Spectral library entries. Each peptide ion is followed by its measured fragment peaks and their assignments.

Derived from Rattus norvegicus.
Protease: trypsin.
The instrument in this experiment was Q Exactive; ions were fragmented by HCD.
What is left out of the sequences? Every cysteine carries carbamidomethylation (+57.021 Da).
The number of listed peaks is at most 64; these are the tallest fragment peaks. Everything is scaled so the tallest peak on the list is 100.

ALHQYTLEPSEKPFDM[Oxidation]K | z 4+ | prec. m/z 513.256
(143.118 | 31)
(147.077 | 52)
(147.112 | 70) = y1
(157.097 | 17)
(157.133 | 15) = a2
(158.093 | 19)
(167.081 | 21)
(169.135 | 18)
(170.091 | 15)
(173.128 | 27)
(175.119 | 65)
(181.098 | 14)
(185.092 | 34)
(187.144 | 23)
(189.087 | 14)
(191.118 | 100)
(197.128 | 21)
(198.087 | 26)
(199.072 | 15)
(201.124 | 29)
(212.529 | 18)
(213.087 | 24)
(215.138 | 28)
(217.082 | 17)
(219.113 | 37)
(228.135 | 16)
(229.120 | 14)
(230.150 | 32) = y2-64
(233.165 | 20)
(240.135 | 23)
(243.134 | 16)
(251.151 | 16)
(261.159 | 18)
(266.124 | 23)
(272.171 | 16)
(294.148 | 67) = y2
(296.125 | 19)
(300.794 | 22)
(305.184 | 20)
(322.187 | 14) = b3
(323.195 | 14)
(331.206 | 21)
(418.270 | 15)
(442.238 | 27)
(450.245 | 31) = b4
(467.239 | 15)
(533.292 | 16)
(534.296 | 18)
(547.764 | 37) = y9^2
(548.272 | 23)
(556.246 | 15) = y4
(578.271 | 14)
(589.296 | 37) = y5-64
(613.310 | 18) = b5
(653.294 | 54) = y5
(681.333 | 27)
(696.340 | 38) = b6-18
(697.353 | 14)
(714.356 | 40) = b6
(724.346 | 13)
(785.416 | 26)
(801.383 | 19)
(827.411 | 23)
(857.387 | 15)
Chance of being right: 99%